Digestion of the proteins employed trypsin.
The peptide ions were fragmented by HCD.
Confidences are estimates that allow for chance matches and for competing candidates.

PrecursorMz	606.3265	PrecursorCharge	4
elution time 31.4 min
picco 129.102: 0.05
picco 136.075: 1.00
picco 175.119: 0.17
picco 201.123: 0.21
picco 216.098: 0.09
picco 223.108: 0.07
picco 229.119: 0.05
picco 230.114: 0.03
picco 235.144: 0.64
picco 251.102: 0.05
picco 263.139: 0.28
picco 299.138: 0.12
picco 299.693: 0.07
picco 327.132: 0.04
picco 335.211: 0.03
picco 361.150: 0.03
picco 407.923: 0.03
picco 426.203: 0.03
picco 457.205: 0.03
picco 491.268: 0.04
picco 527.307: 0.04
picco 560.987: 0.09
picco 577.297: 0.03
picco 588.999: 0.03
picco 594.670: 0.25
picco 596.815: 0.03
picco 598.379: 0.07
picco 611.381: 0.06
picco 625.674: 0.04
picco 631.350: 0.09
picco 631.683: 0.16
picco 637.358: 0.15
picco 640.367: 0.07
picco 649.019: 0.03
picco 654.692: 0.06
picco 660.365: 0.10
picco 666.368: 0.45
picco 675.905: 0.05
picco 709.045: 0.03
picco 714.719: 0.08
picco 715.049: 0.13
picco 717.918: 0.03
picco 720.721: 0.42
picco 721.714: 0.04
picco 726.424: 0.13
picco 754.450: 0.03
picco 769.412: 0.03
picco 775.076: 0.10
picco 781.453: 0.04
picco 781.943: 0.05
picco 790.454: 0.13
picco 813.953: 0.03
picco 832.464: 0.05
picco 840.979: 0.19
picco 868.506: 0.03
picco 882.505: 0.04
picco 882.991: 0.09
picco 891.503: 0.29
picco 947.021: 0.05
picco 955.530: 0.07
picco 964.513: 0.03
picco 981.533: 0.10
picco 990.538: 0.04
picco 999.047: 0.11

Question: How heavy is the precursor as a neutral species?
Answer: The calculation (m/z − 1.00728) × 4 returns 2421.277 Da.

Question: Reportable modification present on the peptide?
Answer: Nope.

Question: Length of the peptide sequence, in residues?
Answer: 21 residues in total.

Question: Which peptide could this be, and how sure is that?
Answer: VYYSQTTQTESRPLVAPGIRR
Conf.: very strong, 99%

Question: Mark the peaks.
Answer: 175.119: y1, 598.379: y5, 299.693: y5++, 335.211: y6++, 611.381: y11++, 407.923: y11+++, 675.905: y12++, 726.424: y13++, 790.454: y14++, 527.307: y14+++, 840.979: y15++, 560.987: y15+++, 891.503: y16++, 594.670: y16+++, 955.530: y17++, 637.358: y17+++, 999.047: y18++, 666.368: y18+++, 720.721: y19+++, 775.076: y20+++, 263.139: b2, 426.203: b3, 717.918: y13-NH3++, 781.453: y14-H2O++, 781.943: y14-NH3++, 832.464: y15-NH3++, 882.505: y16-H2O++, 882.991: y16-NH3++, 947.021: y17-NH3++, 990.538: y18-NH3++, 235.144: a2, 216.098: SQ internal, 223.108: YS-CO internal, 230.114: QT internal, 251.102: YS internal, 299.138: YY-CO internal, 327.132: YY internal, 136.075: imm. Y

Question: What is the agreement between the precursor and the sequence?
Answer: Theoretical m/z = 606.3264, thus error = +0.2 ppm.